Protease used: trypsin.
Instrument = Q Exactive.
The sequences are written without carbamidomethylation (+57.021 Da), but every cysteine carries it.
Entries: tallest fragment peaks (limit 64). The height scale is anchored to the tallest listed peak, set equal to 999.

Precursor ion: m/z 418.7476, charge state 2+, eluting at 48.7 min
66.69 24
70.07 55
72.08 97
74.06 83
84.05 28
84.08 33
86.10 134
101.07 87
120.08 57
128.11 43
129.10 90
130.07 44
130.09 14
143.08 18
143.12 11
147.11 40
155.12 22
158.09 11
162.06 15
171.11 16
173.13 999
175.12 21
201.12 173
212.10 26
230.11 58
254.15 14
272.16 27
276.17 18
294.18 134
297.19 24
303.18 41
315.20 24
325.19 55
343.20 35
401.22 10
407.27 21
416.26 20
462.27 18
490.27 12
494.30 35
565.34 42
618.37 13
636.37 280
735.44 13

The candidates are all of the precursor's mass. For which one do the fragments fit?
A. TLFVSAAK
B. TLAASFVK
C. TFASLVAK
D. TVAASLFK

Result: D, TVAASLFK.

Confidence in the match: 99%
Peak labels: 147.11 is y1; 294.18 is y2; 407.27 is y3; 494.30 is y4; 565.34 is y5; 636.37 is y6; 735.44 is y7; 201.12 is b2; 272.16 is b3; 343.20 is b4; 129.10 is y1-18; 130.09 is y1-17; 276.17 is y2-18; 618.37 is y6-18; 254.15 is b3-18; 325.19 is b4-18; 74.06 is a1; 173.13 is a2; 315.20 is a4; 143.08 is int. AA; 143.12 is int. VA-28; 171.11 is int. VA; 212.10 is int. AAS-18; 230.11 is int. AAS; 72.08 is imm V; 84.08 is imm K-17; 86.10 is imm L/I; 120.08 is imm F